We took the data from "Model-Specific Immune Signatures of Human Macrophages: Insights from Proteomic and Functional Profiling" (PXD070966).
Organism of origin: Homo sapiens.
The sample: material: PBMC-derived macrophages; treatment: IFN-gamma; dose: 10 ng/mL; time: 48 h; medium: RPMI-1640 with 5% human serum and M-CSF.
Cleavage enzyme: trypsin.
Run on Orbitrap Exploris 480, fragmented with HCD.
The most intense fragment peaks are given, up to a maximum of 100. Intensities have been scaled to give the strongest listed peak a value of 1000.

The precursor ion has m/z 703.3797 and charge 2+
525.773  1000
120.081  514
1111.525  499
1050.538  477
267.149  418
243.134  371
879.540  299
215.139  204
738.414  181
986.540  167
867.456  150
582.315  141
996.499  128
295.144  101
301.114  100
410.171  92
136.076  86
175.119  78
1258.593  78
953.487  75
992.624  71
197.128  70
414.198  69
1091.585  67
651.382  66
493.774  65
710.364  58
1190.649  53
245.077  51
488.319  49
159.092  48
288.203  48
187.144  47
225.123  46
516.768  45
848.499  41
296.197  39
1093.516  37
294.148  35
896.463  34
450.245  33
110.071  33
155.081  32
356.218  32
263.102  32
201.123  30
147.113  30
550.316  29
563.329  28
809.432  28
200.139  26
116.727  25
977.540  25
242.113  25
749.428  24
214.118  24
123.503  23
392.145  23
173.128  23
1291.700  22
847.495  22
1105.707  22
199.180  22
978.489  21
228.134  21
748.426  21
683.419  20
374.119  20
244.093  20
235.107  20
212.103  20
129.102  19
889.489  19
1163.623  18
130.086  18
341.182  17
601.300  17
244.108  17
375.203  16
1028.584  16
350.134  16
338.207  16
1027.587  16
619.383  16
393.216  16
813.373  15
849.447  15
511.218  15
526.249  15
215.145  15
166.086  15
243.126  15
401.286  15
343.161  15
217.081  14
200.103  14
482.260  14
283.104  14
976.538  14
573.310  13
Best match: ELLPGSVM(+15.99)LGFAR
Estimated confidence: 0.99
Theoretical neutral mass: 1404.7435 Da
Precursor mass error: +0.9 ppm
Share of listed intensity explained: 48%
Residues the ladder does not order: E1-L2, G10-A12
Peak labels:
120.081 immonium F
155.081 internal PG
175.119 y1
215.139 a2
225.123 b2-18
242.113 internal PGS
243.134 b2
338.207 b3-18
341.182 internal PGSV
356.218 b3
450.245 y4
493.774 y10-64^2+
516.768 y10-18^2+
525.773 y10^2+
550.316 y11-64^2+
563.329 y5
573.310 y11-18^2+
582.315 y11^2+
601.300 internal PGSVM(+15.99)L
710.364 y6
809.432 y7
889.489 y9-64
896.463 y8
953.487 y9
986.540 y10-64
1050.538 y10
1163.623 y11
Apparently also in the isolation window: FFDEESYSLLR (2+), giving y2 288.203, b2 295.144, y3 401.286, b3 410.171, y4 488.319, y5 651.382, y6 738.414, y7 867.456, y8 996.499, y9 1111.525, y10 1258.593